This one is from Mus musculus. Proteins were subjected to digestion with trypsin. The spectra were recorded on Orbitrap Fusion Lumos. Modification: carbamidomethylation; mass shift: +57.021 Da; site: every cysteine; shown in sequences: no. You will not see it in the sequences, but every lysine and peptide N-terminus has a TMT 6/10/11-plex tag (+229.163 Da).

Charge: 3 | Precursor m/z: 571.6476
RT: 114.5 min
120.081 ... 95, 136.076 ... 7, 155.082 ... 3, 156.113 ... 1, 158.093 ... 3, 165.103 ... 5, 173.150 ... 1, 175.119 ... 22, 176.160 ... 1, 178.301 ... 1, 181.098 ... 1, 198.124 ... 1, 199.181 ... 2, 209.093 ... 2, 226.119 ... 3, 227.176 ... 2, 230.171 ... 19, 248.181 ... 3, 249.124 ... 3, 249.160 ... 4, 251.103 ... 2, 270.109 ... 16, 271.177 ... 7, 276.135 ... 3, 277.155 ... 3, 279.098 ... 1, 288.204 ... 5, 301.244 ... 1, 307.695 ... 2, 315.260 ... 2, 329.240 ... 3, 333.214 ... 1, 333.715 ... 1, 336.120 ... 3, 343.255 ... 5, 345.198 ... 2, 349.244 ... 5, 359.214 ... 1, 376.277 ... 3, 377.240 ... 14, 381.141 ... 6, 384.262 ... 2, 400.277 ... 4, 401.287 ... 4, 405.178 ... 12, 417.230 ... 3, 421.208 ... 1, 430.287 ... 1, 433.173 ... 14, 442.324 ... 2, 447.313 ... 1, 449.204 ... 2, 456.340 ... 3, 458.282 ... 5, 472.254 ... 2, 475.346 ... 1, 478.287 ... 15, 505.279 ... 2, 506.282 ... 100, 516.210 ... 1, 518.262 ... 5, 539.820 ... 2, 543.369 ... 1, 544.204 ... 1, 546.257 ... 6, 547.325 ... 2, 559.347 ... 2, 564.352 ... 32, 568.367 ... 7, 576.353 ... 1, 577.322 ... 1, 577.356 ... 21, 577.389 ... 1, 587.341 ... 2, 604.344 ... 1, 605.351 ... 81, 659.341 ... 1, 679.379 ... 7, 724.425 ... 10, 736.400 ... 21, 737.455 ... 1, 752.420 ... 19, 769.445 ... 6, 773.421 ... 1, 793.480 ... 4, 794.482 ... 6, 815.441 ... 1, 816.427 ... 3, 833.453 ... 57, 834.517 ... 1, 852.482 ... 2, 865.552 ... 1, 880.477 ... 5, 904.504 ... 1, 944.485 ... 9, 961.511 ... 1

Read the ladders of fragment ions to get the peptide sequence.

The 3+ precursor ion, m/z 571.6476, has neutral mass 1711.921 Da.

y ladder as read from the C-terminus, with water plus a proton (19.018) as the base:
y1 175.119: +156.101 = R
y2 288.204: +113.085 = L/I
y3 401.287: +113.083 = L/I
y4 564.352: +163.065 = Y
y5 679.379: +115.027 = D
y6 736.400: +57.021 = G
y7 833.453: +97.053 = P
y8 961.511: +128.058 = Q
Last y -> MH+ (whole peptide): 751.42 = residues left unassigned

b series, read from the N-terminus, starting from a proton (1.007):
b1 377.240: +376.233 = F with the terminal +229.16
b2 506.282: +129.042 = E
b3 605.351: +99.069 = V
b4 752.420: +147.069 = F
b5 880.477: +128.057 = Q

The matched sequence, FEVFQPGDYIIR, has a theoretical mass of 1711.914 Da. The masses do not tell L from I, so that choice is not read from the ladders.

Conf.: almost certain, 99%
Fragment ions:
Imm-F: 120.081
Imm-Y: 136.076
internal PG: 155.082
y1-NH3: 158.093
y1: 175.119
internal QP-CO: 198.124
internal II-CO: 199.181
internal QP: 226.119
internal II: 227.176
tag ion: 230.171
internal YI-CO: 249.160
internal DY-CO: 251.103
internal PGD: 270.109
y2-NH3: 271.177
internal FQ: 276.135
internal YI: 277.155
internal DY: 279.098
y2: 288.204
internal GDY: 336.120
a1: 349.244
b1: 377.240
y3-NH3: 384.262
y3: 401.287
y7++: 417.230
internal PGDY: 433.173
internal GDYI: 449.204
y8-H2O++: 472.254
a2: 478.287
b2: 506.282
internal PGDYI: 546.257
y4-NH3: 547.325
y4: 564.352
a3: 577.356
b3-H2O: 587.341
b3: 605.351
internal PGDYII: 659.341
y5: 679.379
a4: 724.425
y6: 736.400
b4: 752.420
y7-H2O: 815.441
y7-NH3: 816.427
y7: 833.453
a5: 852.482
b5: 880.477
y8-NH3: 944.485
y8: 961.511